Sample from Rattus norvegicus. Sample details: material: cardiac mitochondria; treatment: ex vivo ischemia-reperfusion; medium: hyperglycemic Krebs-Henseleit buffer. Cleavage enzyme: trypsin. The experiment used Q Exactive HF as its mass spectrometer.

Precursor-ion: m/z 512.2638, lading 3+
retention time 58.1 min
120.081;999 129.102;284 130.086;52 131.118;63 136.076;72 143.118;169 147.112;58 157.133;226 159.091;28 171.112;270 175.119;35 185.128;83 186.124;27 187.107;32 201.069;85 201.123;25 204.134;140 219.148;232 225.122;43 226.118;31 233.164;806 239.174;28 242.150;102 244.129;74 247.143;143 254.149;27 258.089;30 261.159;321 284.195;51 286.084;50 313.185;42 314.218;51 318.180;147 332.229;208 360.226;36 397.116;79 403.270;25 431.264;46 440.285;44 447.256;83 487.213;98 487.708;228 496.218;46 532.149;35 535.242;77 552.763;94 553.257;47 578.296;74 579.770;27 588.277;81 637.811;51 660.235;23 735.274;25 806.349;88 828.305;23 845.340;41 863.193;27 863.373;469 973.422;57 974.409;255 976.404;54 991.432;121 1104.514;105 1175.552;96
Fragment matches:
147.112,y1 +K
204.134,y2 +G
332.229,y3 +K
447.256,y4 +D
578.296,y5 +M
806.349,y6 +C(+125.05)
863.373,y7 +G
991.432,y8 +Q
496.218,y8++
1104.514,y9 +L
552.763,y9++
1175.552,y10 +A
588.277,y10++
637.811,y11++ +V
261.159,b2 +LF
360.226,b3 +V
431.264,b4 +A
129.102,y1-H2O
130.086,y1-NH3
186.124,y2-H2O
187.107,y2-NH3
314.218,y3-H2O
973.422,y8-H2O
974.409,y8-NH3
487.213,y8-H2O++
487.708,y8-NH3++
579.770,y10-NH3++
233.164,a2
403.270,a4
143.118,int. VA-CO
157.133,int. AL-CO
171.112,int. VA
185.128,int. AL
219.148,int. FV-CO
242.150,int. LQ
244.129,int. DK
247.143,int. FV
258.089,int. GC(+125.05)-CO
284.195,int. VAL
286.084,int. GC(+125.05)
313.185,int. ALQ
318.180,int. FVA
532.149,int. GC(+125.05)MD
120.081,imm(F)
Possible identities:
1) LFVALQGC(+125.05)MDKGK (99%)
Theoretical neutral mass: 1533.7684 Da; Share of listed intensity explained: 88%; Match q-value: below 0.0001; Species: Rattus norvegicus; Order not fixed by the main ion series: L1-F2